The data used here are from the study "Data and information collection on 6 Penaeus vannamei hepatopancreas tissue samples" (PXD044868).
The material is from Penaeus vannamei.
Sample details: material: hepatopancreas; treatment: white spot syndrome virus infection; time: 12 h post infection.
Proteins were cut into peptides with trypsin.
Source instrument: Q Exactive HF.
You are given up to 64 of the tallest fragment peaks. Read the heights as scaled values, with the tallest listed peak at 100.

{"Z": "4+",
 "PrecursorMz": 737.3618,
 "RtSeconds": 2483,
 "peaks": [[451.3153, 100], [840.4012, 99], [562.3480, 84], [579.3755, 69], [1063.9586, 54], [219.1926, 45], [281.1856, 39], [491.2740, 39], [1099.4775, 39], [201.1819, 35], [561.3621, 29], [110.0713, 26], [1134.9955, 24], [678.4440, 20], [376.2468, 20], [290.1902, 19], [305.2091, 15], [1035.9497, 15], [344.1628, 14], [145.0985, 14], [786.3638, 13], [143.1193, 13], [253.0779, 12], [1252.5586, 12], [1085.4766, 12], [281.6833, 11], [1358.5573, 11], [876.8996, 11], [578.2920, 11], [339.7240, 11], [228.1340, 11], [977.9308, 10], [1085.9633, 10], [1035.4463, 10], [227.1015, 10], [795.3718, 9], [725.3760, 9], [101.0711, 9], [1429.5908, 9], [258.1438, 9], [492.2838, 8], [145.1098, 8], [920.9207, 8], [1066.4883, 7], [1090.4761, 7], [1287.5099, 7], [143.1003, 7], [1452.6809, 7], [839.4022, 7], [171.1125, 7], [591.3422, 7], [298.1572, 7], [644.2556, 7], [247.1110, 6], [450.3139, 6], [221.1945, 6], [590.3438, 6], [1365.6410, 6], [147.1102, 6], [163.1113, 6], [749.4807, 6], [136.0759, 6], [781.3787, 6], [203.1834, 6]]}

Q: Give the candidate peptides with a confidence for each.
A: (itraq8)-ADSFDPEADLSHYSDDGAAVQK(itraq8) [99%]

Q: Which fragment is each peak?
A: immonium Q (101.0711) | immonium H (110.0713) | immonium Y (136.0759) | AV-CO internal (143.1193) | AV internal (171.1125) | PE internal (227.1015) | VQ internal (228.1340) | y2²⁺ (290.1902) | whole tag (305.2091) | y3²⁺ (339.7240) | b1 (376.2468) | y1 (451.3153) | b2 (491.2740) | y2-H2O (561.3621) | y2-NH3 (562.3480) | y2 (579.3755) | y3 (678.4440) | b4 (725.3760) | y4 (749.4807) | b12-H2O²⁺ (786.3638) | b12²⁺ (795.3718) | b5 (840.4012) | b13²⁺ (876.8996) | b15²⁺ (977.9308) | b16²⁺ (1035.4463) | b16²⁺+i (1035.9497) | b17²⁺ (1063.9586) | b7 (1066.4883) | b18-H2O²⁺ (1090.4761) | b18²⁺ (1099.4775) | b19²⁺ (1134.9955) | b9 (1252.5586) | b10 (1365.6410) | b11 (1452.6809)

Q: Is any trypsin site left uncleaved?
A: No, none.